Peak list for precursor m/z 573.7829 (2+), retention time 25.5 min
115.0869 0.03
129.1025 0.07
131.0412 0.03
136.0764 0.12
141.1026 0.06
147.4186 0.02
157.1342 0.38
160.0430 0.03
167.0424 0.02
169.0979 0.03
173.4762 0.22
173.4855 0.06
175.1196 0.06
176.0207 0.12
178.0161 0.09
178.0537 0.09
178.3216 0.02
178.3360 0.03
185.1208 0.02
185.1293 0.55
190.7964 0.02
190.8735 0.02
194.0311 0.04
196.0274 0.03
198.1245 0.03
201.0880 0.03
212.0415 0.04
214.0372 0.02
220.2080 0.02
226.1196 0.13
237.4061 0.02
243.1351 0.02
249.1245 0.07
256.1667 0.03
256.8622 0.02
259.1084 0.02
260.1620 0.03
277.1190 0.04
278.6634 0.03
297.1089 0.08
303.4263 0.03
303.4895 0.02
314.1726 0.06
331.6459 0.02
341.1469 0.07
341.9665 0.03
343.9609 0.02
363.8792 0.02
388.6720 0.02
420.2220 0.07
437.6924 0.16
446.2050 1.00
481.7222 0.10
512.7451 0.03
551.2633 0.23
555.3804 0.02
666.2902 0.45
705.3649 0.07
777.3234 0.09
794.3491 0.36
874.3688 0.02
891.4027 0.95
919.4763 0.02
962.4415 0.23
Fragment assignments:
175.1196	y1
420.2220	y4
551.2633	y5
666.2902	y6
794.3491	y7
891.4027	y8
446.2050	y8²⁺
962.4415	y9
481.7222	y9²⁺
185.1293	b2
256.1667	b3
777.3234	y7-NH3
388.6720	y7-H2O²⁺
874.3688	y8-NH3
437.6924	y8-NH3²⁺
157.1342	a2
141.1026	AP-CO internal
169.0979	AP internal
198.1245	PQ-CO internal
226.1196	PQ internal
341.1469	PQD internal
Candidates, best first:
1. ALAPQDMSGTR, 99%
Elemental formula: C46H79N15O17S | Theoretical neutral mass: 1145.5499 Da | Precursor error: +1.2 ppm | Bonds covered: 7 of 10 | Protein match: Coenzyme A biosynthesis bifunctional protein CoaBC (coaBC, Q725S1) | Location: 185-195 | Taxon: Nitratidesulfovibrio vulgaris | Neutral mass: 1145.551 Da

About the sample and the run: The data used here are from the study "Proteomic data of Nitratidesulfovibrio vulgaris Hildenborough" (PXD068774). This one is from Nitratidesulfovibrio vulgaris str. Hildenborough. The sample: strain: Hildenborough DSM 644; material: whole cell pellet; treatment: no sulfamethoxazole; dose: 0 µM; medium: hydrogen, acetate, sulfate; time: day 31, late stationary phase; extract: tryptic digest of crude extract. Digest: trypsin. Fragmentation: HCD; instrument: Orbitrap Fusion.